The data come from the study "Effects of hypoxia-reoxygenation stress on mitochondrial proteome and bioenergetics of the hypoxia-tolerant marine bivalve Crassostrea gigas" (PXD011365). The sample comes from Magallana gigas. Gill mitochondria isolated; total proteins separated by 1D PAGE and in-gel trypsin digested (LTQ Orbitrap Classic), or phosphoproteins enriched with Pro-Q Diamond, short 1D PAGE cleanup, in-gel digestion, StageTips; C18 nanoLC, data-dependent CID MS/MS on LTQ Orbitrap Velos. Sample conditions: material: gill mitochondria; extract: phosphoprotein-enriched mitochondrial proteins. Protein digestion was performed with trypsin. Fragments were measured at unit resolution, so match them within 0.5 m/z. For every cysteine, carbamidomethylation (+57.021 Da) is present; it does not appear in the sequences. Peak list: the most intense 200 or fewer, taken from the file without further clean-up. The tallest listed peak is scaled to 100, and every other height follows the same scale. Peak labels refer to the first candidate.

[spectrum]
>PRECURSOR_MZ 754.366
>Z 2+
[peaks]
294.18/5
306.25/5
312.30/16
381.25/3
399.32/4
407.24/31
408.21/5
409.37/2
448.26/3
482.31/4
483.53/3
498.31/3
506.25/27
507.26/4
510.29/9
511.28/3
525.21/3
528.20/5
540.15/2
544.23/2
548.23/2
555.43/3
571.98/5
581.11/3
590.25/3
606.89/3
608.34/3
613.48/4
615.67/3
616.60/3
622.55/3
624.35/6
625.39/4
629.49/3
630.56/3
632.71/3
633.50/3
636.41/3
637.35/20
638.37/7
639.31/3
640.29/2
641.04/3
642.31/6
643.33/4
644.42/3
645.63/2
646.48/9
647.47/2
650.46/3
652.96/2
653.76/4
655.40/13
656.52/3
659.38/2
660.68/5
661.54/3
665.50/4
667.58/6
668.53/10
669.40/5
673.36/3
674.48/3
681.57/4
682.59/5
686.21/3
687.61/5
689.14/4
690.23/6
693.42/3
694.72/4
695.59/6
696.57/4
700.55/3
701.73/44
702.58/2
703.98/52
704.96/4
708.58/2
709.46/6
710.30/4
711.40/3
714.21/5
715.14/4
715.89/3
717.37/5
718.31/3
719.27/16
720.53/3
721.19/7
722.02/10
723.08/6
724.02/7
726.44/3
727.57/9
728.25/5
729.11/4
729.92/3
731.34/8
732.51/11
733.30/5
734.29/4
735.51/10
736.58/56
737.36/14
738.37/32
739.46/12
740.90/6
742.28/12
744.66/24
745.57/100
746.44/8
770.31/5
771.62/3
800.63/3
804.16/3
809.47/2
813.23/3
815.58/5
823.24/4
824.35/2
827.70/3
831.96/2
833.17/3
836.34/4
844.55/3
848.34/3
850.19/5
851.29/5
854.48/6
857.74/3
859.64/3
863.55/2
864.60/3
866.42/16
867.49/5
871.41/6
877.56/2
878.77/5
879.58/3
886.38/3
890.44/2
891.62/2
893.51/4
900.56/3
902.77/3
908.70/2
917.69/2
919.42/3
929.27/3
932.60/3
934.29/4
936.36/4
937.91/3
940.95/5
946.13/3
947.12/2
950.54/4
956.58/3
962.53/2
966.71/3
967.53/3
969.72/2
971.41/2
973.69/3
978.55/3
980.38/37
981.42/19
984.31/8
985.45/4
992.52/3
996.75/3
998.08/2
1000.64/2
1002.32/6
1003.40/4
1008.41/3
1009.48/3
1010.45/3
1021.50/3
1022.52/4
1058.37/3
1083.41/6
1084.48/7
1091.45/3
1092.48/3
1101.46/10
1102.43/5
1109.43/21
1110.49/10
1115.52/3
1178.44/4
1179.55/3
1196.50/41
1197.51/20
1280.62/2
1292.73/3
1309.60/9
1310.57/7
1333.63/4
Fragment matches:
m/z 306.25: y2
m/z 407.24: y3
m/z 506.25: y4
m/z 637.35: y5
m/z 738.37: y6
m/z 866.42: y7
m/z 980.38: y8
m/z 1109.43: y9
m/z 1196.50: y10
m/z 1309.60: y11
m/z 655.40: y11^2
m/z 703.98: y12^2
m/z 312.30: b3
m/z 399.32: b4
m/z 642.31: b6
m/z 871.41: b8
m/z 1101.46: b10
m/z 1333.63: b12
m/z 1091.45: y9-18
m/z 646.48: y11-18^2
m/z 294.18: b3-18
m/z 381.25: b4-18
m/z 510.29: b5-18
m/z 1084.48: b10-17
m/z 745.57: parent-18^2
m/z 408.21: y3 M+1
m/z 507.26: y4 M+1
m/z 511.28: b5-18 M+1
m/z 638.37: y5 M+1
m/z 739.46: y6 M+1
m/z 867.49: y7 M+1
m/z 981.42: y8 M+1
m/z 1102.43: b10 M+1
m/z 1110.49: y9 M+1
m/z 1197.51: y10 M+1
m/z 1310.57: y11 M+1
Plausible peptides:
1. TPLSENQTMVTMR [99%]
Calculated monoisotopic mass: 1506.7170 Da
Share of listed intensity explained: 44%
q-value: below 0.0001
Measured neutral mass: 1506.717 Da
Order not fixed by the main ion series: none